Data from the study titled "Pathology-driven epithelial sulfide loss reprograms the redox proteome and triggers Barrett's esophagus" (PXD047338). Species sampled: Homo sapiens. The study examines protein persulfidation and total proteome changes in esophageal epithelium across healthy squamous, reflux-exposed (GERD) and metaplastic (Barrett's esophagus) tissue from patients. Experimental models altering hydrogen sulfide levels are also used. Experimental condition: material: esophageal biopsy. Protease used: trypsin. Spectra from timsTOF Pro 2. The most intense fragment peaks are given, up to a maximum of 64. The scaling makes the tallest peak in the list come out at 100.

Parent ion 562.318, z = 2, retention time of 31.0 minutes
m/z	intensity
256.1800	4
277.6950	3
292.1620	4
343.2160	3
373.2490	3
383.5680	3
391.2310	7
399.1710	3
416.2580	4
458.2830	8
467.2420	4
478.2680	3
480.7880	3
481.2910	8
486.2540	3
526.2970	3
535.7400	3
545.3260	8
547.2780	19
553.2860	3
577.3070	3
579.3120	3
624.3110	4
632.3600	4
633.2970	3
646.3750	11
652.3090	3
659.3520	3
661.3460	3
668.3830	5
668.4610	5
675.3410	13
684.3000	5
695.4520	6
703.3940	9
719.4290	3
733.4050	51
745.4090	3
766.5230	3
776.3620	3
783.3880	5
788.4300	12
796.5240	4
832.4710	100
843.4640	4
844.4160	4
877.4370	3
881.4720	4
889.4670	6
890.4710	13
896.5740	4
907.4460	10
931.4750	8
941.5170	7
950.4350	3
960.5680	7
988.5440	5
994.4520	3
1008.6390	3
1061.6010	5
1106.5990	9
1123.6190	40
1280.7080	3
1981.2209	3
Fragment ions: [(292.1620, "b2"), (391.2310, "b3"), (478.2680, "b4"), (480.7880, "y9++"), (545.3260, "y5"), (579.3120, "b5"), (646.3750, "y6"), (733.4050, "y7"), (832.4710, "y8"), (960.5680, "y9")]
ID: YKVSTSPLTK
How sure: 99%
Calculated monoisotopic mass: 1122.6285 Da
Share of listed intensity explained: 39%
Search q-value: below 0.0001
Species: Homo sapiens
Order taken from the database: S6-K10